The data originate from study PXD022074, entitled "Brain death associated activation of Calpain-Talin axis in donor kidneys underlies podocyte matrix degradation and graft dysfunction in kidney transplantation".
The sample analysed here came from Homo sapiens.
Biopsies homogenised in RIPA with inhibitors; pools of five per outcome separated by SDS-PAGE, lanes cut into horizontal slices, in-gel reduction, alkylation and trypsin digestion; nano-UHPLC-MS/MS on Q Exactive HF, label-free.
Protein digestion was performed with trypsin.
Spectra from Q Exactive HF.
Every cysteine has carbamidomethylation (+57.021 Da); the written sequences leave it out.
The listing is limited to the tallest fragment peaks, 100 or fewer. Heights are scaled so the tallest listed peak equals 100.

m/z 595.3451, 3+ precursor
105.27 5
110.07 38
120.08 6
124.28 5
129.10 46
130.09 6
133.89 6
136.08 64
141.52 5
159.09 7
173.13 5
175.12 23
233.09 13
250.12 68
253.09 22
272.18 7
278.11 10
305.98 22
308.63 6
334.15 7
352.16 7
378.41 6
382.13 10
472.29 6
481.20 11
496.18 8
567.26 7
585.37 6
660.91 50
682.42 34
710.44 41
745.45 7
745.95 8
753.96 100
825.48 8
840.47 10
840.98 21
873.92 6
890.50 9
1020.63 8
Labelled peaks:
ion	m/z
y1 +R	175.12
y4 +SPL	472.29
y5 +L	585.37
y6 +P	682.42
y12^2	660.91
y13^2 +V	710.44
y14^2 +S	753.96
b2 +NY	278.11
y14-17^2	745.45
a2	250.12
imm. Y	136.08
y14-17^2+i	745.95
Top hit: NYSVGSRPLKPLSPLR, probable, 90%
Theoretical neutral mass: 1783.0105 Da | Matched intensity: 57% | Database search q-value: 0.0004 | Protein: 6-phosphofructo-2-kinase/fructose-2,6-bisphosphatase 2 (PFKFB2, O60825) | Protein positions: 481-496 | Residues whose order the peaks leave open: N1-Y2, G5-K10, S13-L15